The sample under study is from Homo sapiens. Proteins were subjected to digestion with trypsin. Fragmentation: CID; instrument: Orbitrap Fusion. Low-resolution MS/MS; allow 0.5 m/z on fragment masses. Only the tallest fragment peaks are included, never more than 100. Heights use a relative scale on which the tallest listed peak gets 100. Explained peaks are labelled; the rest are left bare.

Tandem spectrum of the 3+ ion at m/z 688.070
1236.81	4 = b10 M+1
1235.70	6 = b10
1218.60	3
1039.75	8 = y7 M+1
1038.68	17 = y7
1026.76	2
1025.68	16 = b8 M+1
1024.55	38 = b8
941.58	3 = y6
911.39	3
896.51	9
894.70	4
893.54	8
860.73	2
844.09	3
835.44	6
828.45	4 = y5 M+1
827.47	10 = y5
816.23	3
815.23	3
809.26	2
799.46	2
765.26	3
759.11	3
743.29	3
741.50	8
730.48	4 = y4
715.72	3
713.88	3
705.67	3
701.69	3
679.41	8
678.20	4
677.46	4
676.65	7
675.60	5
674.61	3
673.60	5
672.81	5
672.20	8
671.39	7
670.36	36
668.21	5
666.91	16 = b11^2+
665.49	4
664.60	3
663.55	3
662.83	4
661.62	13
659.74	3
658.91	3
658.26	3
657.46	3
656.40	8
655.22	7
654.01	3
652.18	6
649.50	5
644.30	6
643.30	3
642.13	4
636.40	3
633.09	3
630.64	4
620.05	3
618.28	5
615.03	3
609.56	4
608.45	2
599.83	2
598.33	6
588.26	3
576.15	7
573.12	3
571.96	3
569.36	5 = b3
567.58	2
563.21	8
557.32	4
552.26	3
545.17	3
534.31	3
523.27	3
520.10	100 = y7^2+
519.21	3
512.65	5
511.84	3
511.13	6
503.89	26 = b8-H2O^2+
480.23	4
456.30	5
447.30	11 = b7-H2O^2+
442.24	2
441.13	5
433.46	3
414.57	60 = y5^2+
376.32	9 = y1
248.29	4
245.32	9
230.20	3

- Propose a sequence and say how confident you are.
  (+229.16)-LPEPSASLPNPPSK(+42.01)K(+229.16)
ID confidence: 99%
Not ruled out: n/a

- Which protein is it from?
  Ribonuclease H2 subunit B (RNASEH2B, Q5TBB1), residues 234 to 248.

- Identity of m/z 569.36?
  m/z: 569.36 | Ion: b3 | Description: the first 3 residues (LPE), charge 1+